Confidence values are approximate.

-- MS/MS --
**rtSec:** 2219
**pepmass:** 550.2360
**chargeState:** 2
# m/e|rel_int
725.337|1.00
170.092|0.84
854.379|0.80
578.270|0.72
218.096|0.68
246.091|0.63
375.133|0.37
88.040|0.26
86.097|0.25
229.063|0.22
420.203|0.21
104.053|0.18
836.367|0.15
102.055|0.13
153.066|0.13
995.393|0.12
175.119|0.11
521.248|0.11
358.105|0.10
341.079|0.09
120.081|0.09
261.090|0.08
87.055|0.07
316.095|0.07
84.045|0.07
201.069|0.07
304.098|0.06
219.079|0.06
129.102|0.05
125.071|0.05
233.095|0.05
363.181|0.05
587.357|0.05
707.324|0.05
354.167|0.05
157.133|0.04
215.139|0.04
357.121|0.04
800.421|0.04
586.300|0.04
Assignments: 175.119 is y1; 363.181 is y3; 420.203 is y4; 521.248 is y5; 578.270 is y6; 725.337 is y7; 854.379 is y8; 246.091 is b2; 375.133 is b3; 707.324 is y7-H2O; 354.167 is y7-H2O²⁺; 836.367 is y8-H2O; 229.063 is b2-NH3; 357.121 is b3-H2O; 358.105 is b3-NH3; 87.055 is a1; 218.096 is a2; 233.095 is internal ME-CO; 261.090 is internal ME; 84.045 is imm(E-H2O); 102.055 is imm(E); 104.053 is imm(M); 120.081 is imm(F)
Best candidate: NMEFGTGGMR (prob. 99%)
Modifications: none
Elemental formula: C44H70N14O15S2
Mass error: -1.1 ppm
Share of listed intensity explained: 72%
Bonds covered: 7 of 9
Neutral mass: 1098.457 Da
Residues whose order the peaks leave open: N1-M2, G8-M9

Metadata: The origin of the sample is Maribacter sp. MAR_2009_72. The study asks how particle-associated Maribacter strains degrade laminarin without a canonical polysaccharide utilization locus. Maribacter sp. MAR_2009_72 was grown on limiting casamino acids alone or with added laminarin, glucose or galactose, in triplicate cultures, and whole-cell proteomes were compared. Sample details: strain: MAR_2009_72 (DSM 29384); material: cells; medium: HaHa_100V with 0.3 g/L casamino acids; treatment: galactose; dose: 2 g/L; time: harvest at OD600 0.25. The sample was digested using trypsin. Fragment spectra were generated by HCD and measured on Q Exactive HF.